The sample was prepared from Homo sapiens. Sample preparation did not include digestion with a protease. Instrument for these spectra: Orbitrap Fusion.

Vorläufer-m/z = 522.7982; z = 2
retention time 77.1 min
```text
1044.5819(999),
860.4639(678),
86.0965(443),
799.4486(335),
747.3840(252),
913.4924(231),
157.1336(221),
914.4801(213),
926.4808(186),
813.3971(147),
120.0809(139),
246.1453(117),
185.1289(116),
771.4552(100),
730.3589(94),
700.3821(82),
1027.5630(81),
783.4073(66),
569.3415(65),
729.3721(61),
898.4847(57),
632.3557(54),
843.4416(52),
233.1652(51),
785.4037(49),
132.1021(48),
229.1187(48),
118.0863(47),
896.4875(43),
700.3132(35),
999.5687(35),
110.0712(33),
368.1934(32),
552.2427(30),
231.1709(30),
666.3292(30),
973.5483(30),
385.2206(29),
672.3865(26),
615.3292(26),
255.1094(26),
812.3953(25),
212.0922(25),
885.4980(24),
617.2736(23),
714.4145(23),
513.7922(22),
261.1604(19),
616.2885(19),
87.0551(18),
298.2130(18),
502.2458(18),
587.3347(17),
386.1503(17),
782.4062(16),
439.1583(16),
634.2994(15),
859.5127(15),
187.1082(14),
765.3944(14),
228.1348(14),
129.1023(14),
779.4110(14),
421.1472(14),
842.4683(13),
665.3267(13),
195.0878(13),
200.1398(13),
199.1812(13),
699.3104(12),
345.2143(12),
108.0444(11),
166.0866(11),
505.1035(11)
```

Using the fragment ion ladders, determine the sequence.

Neutral precursor mass: 1043.582 Da, from m/z 522.7982 at charge 2+.

Beginning at water plus a proton (19.018), read the y ions from the C-terminus:
y1 132.1021: +113.0843 = L/I
y2 246.1453: +114.0432 = N
y3 345.2143: +99.0690 = V
y5 632.3557: +287.1414 = possibly M + R, or T + W
y6 747.3840: +115.0283 = D
y7 860.4639: +113.0799 = L/I
y8 973.5483: +113.0844 = L/I
From the last y ion to the whole peptide (MH+): 71.04 = A

b-ion ladder, read starting at the N-terminus, from a single proton (1.007):
b2 185.1289: +184.1216 = possibly A + L/I
b3 298.2130: +113.0841 = L/I
b5 569.3415: +271.1285 = possibly D + R
b6 700.3821: +131.0406 = M
b7 799.4486: +99.0665 = V
b8 913.4924: +114.0438 = N
The whole peptide (MH+ - H2O) lies 113.09 above the last b ion, matching L/I

The complement of y 632.3557 lies 156.10 from b 569.3415: R

The matched peptide is ALIDRMVNL, calculated mass 1043.580 Da. The masses do not tell L from I, so that choice is not read from the ladders.

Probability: 99%
Ions assigned: 1044.5819 p+, 860.4639 y7+, 86.0965 imm. L/I, 799.4486 b7+, 747.3840 y6+, 913.4924 b8+, 157.1336 a2+, 246.1453 y2+, 185.1289 b2+, 771.4552 a7+, 730.3589 y6-NH3+, 700.3821 b6+, 569.3415 b5+, 729.3721 y6-H2O+, 632.3557 y5+, 843.4416 y7-NH3+, 132.1021 y1+, 229.1187 y2-NH3+, 973.5483 y8+, 385.2206 int(IDR), 672.3865 a6+, 615.3292 y5-NH3+, 885.4980 a8+, 513.7922 p-H2O++, 87.0551 imm. N, 298.2130 b3+, 502.2458 int(DRMV), 228.1348 y2-H2O+, 345.2143 y3+